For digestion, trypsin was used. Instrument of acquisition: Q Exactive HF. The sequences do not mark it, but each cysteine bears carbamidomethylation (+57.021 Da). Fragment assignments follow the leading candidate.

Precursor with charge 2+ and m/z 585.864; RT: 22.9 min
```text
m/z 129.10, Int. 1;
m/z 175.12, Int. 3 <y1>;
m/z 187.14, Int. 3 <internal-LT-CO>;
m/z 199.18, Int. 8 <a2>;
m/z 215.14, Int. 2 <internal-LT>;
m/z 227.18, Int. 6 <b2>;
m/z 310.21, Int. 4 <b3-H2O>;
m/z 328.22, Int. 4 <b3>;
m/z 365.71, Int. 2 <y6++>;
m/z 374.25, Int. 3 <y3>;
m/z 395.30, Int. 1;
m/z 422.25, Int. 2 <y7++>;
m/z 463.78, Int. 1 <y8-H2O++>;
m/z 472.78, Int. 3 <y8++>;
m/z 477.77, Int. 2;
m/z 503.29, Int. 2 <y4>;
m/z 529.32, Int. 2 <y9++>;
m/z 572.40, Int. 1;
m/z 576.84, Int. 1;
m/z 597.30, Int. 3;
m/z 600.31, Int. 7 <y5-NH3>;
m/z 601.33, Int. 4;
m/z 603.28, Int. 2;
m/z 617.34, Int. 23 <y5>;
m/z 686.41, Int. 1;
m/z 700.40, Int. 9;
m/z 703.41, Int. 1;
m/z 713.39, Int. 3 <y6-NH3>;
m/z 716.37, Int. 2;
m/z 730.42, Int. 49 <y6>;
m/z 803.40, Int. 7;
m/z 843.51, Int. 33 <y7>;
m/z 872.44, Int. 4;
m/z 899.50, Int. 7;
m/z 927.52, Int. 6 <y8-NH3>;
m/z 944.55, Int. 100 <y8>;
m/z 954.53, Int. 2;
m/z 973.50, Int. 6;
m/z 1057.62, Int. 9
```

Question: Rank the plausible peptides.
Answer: LLTLLNEAKR, almost certain, 99%

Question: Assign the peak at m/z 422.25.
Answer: It is y7++ at m/z 422.25: the last 7 residues (LLNEAKR), charge 2+.

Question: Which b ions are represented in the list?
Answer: b2 and b3.

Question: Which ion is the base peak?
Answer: m/z 944.55 is identified as y8, representing the last 8 residues (TLLNEAKR), charge 1+.